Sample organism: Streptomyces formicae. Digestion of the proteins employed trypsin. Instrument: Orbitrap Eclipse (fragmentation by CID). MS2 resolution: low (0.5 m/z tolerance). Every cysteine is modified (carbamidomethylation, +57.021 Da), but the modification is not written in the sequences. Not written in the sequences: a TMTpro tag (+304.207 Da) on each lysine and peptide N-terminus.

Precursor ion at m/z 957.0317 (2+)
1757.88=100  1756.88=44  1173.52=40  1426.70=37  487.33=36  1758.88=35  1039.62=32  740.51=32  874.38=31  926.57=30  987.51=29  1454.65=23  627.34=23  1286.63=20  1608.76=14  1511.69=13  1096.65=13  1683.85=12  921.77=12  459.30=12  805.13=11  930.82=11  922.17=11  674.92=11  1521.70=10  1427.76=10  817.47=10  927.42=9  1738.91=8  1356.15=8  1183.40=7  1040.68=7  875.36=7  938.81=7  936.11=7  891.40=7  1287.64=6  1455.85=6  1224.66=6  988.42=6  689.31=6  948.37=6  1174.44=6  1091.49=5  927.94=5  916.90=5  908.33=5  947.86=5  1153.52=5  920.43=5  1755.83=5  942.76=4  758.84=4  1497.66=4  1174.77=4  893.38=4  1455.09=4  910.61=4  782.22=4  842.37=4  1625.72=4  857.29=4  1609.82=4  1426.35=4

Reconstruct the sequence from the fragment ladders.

The precursor sits at m/z 957.0317 with charge 2+, so the neutral mass is 1912.049 Da.

Beginning at water plus a proton (19.018), read the y ions from the C-terminus:
y? 487.33: +468.31 = residues left unassigned
y? 689.31: +201.98 = a gap that may be A + M, or D + S, or T + T (this step gives no order)
y? 817.47: +128.16 = a gap that may be Q, or A + G (this step gives no order)
y? 874.38: +56.91 = G
y? 987.51: +113.13 = L/I
y? 1173.52: +186.01 = W
y? 1286.63: +113.11 = L/I
y? 1454.65: +168.02 = a gap that may be A + P (this step gives no order)
y? 1511.69: +57.04 = G
Last y ion to MH+: 401.37 = P with the terminal +304.21

Take a proton (1.007) as the start and read the b series from the N-terminus:
b2 459.30: +458.29 = a gap that may be G + P, after taking off the terminal +304.21 (this step gives no order)
b4 627.34: +168.04 = a gap that may be A + P (this step gives no order)
b5 740.51: +113.17 = L/I
b6 926.57: +186.06 = W
b7 1039.62: +113.05 = L/I
b8 1096.65: +57.03 = G
b9 1153.52: +56.87 = G
b10 1224.66: +71.14 = A
b12 1426.70: +202.04 = a gap that may be A + M, or D + S, or T + T (this step gives no order)
b13 1497.66: +70.96 = A
b14 1625.72: +128.06 = Q
b15 1738.91: +113.19 = L/I
End of the b ladder to MH+ - H2O: 156.14 = R

Sequence with mass gaps: PG{168.04}LWLGGA{202.04}AQLR. L is written for L/I.

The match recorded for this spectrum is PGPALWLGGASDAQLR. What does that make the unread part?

Gap 168.04 -> PA (168.090)
Gap 202.04 -> SD (202.059)
Whole peptide: calculated 1912.049 Da, measured 1912.049.

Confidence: 99%
Peaks accounted for: 1173.52: y11 | 1426.70: b12 | 487.33: y4 | 1039.62: b7 | 740.51: b5 | 874.38: y9 | 926.57: b6 | 987.51: y10 | 1454.65: y14 | 627.34: b4 | 1286.63: y12 | 1608.76: b14-NH3 | 1511.69: y15 | 1096.65: b8 | 459.30: b2 | 1427.76: b12+i | 817.47: y8 | 927.42: b6+i | 1738.91: b15 | 1040.68: b7+i | 875.36: y9+i | 1287.64: y12+i | 1224.66: b10 | 988.42: y10+i | 689.31: y6 | 1174.44: y11+i | 1153.52: b9 | 1497.66: b13 | 1625.72: b14 | 857.29: y9-NH3 | 1609.82: b14-NH3+i